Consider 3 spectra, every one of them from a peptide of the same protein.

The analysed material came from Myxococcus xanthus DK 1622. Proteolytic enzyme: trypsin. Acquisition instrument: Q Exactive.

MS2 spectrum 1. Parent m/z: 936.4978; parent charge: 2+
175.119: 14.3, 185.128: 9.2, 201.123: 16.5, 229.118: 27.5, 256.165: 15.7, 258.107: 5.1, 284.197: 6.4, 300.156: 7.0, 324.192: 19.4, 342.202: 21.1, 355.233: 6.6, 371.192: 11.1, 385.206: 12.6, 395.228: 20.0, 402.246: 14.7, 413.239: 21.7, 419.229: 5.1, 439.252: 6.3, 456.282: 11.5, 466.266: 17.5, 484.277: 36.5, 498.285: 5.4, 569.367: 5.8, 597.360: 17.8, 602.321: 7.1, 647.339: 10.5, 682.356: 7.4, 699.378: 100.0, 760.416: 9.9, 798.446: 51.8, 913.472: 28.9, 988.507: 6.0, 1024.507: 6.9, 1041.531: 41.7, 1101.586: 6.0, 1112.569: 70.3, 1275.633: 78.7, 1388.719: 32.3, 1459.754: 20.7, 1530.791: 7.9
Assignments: 175.119 is y1, 402.246 is y3, 602.321 is y5, 699.378 is y6, 798.446 is y7, 913.472 is y8, 1041.531 is y9, 1112.569 is y10, 1275.633 is y11, 1388.719 is y12, 1459.754 is y13, 1530.791 is y14, 229.118 is b2, 342.202 is b3, 413.239 is b4, 484.277 is b5, 597.360 is b6, 760.416 is b7, 682.356 is y6-NH3, 1024.507 is y9-NH3, 324.192 is b3-H2O, 395.228 is b4-H2O, 466.266 is b5-H2O, 201.123 is a2, 456.282 is a5, 569.367 is a6, 185.128 is internal LA, 256.165 is internal LAA, 258.107 is internal EQ, 284.197 is internal VLA, 355.233 is internal VLAA, 419.229 is internal AALY
Putative peptide: EVLAALYAQDVPAEQVR
Posterior probability: 99%
Alternative assignments: -

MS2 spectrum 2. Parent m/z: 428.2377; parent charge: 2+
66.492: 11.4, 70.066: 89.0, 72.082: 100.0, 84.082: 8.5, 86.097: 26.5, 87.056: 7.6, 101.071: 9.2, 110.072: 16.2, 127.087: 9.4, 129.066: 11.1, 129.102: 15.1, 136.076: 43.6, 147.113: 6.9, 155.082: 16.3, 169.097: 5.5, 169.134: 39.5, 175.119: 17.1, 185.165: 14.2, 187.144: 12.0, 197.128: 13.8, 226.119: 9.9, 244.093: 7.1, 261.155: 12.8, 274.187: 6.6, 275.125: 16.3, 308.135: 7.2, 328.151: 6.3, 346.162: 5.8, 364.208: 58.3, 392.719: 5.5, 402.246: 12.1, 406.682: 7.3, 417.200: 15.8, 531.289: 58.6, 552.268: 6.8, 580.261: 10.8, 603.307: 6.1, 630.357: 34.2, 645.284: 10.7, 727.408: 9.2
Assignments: 175.119 is y1, 274.187 is y2, 402.246 is y3, 531.289 is y4, 630.357 is y5, 727.408 is y6, 364.208 is y6^2+, 392.719 is y7^2+, 129.066 is b2, 226.119 is b3, 101.071 is a2, 127.087 is internal GP-CO, 155.082 is internal GP, 169.134 is internal PV-CO, 197.128 is internal PV, 70.066 is imm. P, 72.082 is imm. V
Putative peptide: AGPVEQVR
Posterior probability: 99%
Alternative assignments: -

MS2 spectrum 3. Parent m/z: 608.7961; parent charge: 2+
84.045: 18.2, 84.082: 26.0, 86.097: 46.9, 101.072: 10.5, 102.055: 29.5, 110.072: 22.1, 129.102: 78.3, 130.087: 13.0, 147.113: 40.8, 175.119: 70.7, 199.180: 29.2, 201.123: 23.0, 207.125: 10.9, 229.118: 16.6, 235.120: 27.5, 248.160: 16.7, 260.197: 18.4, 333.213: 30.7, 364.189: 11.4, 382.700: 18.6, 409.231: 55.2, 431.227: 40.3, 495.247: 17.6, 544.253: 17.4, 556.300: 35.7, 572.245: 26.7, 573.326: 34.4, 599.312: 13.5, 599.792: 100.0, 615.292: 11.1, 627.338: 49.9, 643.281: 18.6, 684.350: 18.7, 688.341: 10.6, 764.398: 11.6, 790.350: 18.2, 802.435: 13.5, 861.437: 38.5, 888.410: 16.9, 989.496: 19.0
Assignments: 175.119 is y1, 409.231 is y3, 556.300 is y4, 627.338 is y5, 764.398 is y6, 382.700 is y6^2+, 431.227 is y7^2+, 572.245 is b5-H2O, 643.281 is b6-H2O, 790.350 is b7-H2O, 102.055 is a1, 599.792 is parent-H2O^2+, 207.125 is internal PH-CO, 235.120 is internal PH, 84.045 is imm. E-H2O, 110.072 is imm. H
Putative peptide: EPEPHAFPHR
Posterior probability: 99%
Alternative assignments: -

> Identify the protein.
Semialdehyde dehydrogenase family protein (MXAN_2560, Q1D994).

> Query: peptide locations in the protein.
EVLAALYAQDVPAEQVR (19-35), EPEPHAFPHR (186-195), AGPVEQVR (261-268).

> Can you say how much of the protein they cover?
Residue count: 35 covered of 344 total (10%).